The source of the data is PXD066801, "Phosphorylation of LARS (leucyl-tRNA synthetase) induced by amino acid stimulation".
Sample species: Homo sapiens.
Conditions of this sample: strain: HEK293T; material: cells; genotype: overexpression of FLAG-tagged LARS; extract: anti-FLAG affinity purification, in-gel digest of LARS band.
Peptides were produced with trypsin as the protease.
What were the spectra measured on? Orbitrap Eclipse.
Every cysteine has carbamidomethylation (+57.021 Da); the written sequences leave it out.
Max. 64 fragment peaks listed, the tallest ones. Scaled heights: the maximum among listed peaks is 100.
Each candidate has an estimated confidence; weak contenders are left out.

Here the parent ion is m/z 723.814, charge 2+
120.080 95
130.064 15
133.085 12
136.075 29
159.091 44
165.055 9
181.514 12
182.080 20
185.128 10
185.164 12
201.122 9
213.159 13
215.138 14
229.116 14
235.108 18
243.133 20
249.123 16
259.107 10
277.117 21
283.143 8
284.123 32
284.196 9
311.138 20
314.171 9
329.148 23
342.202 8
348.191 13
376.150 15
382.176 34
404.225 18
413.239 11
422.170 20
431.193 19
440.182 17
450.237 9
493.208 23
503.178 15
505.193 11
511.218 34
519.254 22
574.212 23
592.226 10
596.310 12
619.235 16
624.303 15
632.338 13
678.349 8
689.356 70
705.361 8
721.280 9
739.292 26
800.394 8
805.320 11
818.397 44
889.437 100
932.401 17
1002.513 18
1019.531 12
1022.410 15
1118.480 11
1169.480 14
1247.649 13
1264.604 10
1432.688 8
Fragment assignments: y1 +Y 182.080 | y2 +F 329.148 | b2 +EL 243.133 | b3 +A 314.171 | b8 932.401 | b9 +W 1118.480 | y2-H2O 311.138 | a2 215.138 | PYD internal 376.150 | PYDE internal 505.193 | PYDEN internal 619.235 | F immonium 120.080 | Y immonium 136.075 | W immonium 159.091
Matches: {"ELAPYDENWFY": 0.75, "other": 0.25}